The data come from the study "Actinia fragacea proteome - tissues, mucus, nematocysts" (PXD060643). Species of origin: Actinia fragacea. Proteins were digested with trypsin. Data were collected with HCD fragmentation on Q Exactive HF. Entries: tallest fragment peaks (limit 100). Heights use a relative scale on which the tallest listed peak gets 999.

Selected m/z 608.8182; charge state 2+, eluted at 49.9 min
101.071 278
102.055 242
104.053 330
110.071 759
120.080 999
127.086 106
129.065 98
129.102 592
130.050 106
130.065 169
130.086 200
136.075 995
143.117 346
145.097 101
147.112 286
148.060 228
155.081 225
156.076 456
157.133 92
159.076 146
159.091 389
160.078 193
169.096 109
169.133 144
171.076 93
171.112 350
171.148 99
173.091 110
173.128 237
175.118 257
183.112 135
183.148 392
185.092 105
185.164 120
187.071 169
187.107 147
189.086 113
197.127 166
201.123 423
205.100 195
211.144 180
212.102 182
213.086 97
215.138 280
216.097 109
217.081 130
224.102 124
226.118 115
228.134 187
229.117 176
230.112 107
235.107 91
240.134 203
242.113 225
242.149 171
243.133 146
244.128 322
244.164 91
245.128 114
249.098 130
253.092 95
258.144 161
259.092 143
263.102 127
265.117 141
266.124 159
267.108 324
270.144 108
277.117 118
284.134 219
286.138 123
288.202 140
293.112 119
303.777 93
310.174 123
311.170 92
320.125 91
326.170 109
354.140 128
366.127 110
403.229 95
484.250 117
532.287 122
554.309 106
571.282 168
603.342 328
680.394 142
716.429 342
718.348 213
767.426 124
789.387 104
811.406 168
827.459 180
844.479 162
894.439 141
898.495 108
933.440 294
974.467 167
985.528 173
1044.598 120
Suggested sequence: LGIGSAFSSIQH, near certain, 98%
Modifications: none | Theoretical neutral mass: 1215.6248 Da | Precursor error: -2.4 ppm | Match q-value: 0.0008 | Protein match: Uncharacterized protein LOC116294664 isoform X1 (LOC116294664, A0A6P8HZX9) | Residues: 48-59 | Measured neutral mass: 1215.622 Da | Specificity: one end was not made by the enzyme | Stretches of unproven order: L1-G2, G4-S5, S9-I10
Peaks accounted for: Q immonium 101.071, H immonium 110.071, F immonium 120.080, a2 143.117, y1 156.076, b2 171.112, internal GSA 216.097, internal GIG 228.134, internal IGS-H2O 240.134, internal IGS 258.144, y2-H2O 266.124, y2-NH3 267.108, y2 284.134, y4 484.250, y5 571.282, y6 718.348, y7 789.387, y9 933.440